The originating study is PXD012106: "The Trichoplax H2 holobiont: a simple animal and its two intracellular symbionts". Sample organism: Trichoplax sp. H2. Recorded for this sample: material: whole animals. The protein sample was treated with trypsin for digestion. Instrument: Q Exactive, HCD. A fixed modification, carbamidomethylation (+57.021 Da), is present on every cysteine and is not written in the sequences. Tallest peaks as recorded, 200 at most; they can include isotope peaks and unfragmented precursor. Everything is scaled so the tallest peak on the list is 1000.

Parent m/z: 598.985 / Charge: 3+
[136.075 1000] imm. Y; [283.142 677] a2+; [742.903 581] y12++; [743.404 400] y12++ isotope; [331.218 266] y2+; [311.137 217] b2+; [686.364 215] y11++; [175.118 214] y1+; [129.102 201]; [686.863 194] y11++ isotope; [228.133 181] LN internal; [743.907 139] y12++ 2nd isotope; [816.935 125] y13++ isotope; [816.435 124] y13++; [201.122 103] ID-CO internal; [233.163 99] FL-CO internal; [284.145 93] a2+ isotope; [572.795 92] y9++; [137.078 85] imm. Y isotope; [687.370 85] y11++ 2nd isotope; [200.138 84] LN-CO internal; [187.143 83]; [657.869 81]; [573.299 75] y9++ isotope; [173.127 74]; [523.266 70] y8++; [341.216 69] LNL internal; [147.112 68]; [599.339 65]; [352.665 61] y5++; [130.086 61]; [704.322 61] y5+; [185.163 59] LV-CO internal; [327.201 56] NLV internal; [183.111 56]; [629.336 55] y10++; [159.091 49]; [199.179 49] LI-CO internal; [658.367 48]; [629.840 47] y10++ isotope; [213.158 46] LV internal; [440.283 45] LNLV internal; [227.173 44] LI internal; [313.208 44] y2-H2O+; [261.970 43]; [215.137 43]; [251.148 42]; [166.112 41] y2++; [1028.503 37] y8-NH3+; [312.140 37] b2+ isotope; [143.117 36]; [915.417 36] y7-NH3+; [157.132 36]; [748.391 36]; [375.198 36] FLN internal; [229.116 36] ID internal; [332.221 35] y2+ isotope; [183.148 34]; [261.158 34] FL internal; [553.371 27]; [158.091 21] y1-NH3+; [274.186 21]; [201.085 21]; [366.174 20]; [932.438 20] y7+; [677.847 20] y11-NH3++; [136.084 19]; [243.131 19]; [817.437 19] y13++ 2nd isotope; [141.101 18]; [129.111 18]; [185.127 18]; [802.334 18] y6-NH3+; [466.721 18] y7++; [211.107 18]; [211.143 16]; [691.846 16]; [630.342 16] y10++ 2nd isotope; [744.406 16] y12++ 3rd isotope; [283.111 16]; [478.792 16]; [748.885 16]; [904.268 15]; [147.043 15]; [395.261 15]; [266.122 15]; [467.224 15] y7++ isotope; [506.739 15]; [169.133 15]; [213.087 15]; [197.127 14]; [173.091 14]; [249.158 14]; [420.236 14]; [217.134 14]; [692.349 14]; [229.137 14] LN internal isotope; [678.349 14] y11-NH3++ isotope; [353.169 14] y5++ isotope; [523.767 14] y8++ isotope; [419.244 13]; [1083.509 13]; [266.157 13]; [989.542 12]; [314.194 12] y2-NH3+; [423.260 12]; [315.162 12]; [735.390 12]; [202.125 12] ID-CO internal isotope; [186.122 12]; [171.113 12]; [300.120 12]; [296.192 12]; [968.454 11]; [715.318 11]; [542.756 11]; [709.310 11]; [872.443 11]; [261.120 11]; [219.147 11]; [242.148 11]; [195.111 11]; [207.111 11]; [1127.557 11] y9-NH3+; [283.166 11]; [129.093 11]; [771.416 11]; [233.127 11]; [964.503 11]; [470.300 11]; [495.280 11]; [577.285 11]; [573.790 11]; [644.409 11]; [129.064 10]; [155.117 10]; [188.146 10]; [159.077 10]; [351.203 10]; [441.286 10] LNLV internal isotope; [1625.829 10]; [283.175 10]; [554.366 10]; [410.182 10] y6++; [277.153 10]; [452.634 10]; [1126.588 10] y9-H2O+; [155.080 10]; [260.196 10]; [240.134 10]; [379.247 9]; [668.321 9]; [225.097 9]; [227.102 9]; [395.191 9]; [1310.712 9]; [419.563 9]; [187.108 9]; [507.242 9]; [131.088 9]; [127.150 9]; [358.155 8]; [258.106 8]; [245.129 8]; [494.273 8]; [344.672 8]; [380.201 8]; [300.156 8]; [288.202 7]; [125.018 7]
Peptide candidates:
1) YFLNLVLIDEEDRR, probability 0.99
PTMs: none | Molecular formula: C81H127N21O25 | Explained intensity: 74% | Protein: Vacuolar protein sorting-associated protein 26 (TRIADDRAFT_63173, B3RKP8) | Position in protein: 263-276 | Order not shown by the fragments: E10-D12